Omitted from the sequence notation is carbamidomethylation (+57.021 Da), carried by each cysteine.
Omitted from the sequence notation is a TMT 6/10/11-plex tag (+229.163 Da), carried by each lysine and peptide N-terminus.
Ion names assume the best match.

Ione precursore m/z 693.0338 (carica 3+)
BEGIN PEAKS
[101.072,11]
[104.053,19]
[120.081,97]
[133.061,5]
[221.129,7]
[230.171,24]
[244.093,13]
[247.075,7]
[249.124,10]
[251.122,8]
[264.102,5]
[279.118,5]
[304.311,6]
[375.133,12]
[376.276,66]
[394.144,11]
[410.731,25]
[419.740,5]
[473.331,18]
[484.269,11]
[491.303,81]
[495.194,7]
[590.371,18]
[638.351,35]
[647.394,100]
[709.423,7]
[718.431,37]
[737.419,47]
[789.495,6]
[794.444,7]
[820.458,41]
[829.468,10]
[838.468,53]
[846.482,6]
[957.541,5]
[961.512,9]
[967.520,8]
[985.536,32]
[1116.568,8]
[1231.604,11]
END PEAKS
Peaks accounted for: 376.276 [y(1)+ +K] | 491.303 [y(2)+ +D] | 590.371 [y(3)+ +V] | 647.394 [y(4)+ +G] | 718.431 [y(5)+ +A] | 846.482 [y(6)+ +Q] | 961.512 [y(7)+ +D] | 638.351 [b(4)+] | 737.419 [b(5)+ +V] | 838.468 [b(6)+ +T] | 985.536 [b(7)+ +F] | 1116.568 [b(8)+ +M] | 1231.604 [b(9)+ +D] | 829.468 [y(6)-NH3+] | 820.458 [b(6)-H2O+] | 967.520 [b(7)-H2O+] | 709.423 [a(5)+] | 957.541 [a(7)+] | 221.129 [int. TF-CO] | 244.093 [int. DQ] | 247.075 [int. MD] | 249.124 [int. TF] | 251.122 [int. FM-CO] | 279.118 [int. FM] | 375.133 [int. MDQ] | 394.144 [int. FMD] | 495.194 [int. TFMD] | 101.072 [Q immonium] | 104.053 [M immonium] | 120.081 [F immonium] | 230.171 [cleaved tag]
Candidates, best first:
1. GFGFVTFMDQAGVDK, 99%
Calculated monoisotopic mass: 2076.0756 Da; Precursor error: +1.9 ppm; Explained intensity: 90%; Neutral mass: 2076.080 Da

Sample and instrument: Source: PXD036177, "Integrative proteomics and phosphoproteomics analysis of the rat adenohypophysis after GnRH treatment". The biological material was derived from Rattus norvegicus. The sample: material: adenohypophysis; multiplexed conditions: negative control and GnRH (gonadorelin) treated. Proteins were subjected to digestion with trypsin. Spectra from Q Exactive HF, fragmentation method HCD.